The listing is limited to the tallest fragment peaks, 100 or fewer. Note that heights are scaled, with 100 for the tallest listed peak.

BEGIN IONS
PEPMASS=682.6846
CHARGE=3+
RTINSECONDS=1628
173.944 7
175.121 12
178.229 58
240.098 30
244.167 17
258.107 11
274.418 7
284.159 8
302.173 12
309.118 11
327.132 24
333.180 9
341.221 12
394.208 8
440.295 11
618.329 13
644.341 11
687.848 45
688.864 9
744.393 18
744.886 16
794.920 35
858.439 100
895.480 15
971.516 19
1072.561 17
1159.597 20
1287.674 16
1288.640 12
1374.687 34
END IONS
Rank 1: EQSITISGASTLPKDDVER (prob. 99%)
Calculated monoisotopic mass: 2045.0277 Da | Share of listed intensity explained: 65% | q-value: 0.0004 | Residues the ladder does not order: E1-Q2, S3-I4, G8-A9, P13-E18
Fragment assignments: y1+ at 175.121; b2-H2O+ at 240.098; b2+ at 258.107; int. SIT at 302.173; b3-H2O+ at 327.132; y12++ at 644.341; y13++ at 687.848; y14++ at 744.393; y15++ at 794.920; y7+ at 858.439; y8+ at 971.516; y9+ at 1072.561; y10+ at 1159.597; y12+ at 1287.674; y13+ at 1374.687

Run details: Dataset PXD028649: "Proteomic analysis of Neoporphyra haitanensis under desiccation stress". The material is from Pyropia haitanensis. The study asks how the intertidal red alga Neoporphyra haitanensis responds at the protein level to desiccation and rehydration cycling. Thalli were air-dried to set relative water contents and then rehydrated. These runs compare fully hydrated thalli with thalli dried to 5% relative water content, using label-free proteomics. Experimental condition: material: thalli; treatment: desiccation to 5% relative water content. Protein cleavage by trypsin. Tandem mass spectra were obtained on Orbitrap Fusion Lumos by means of HCD fragmentation.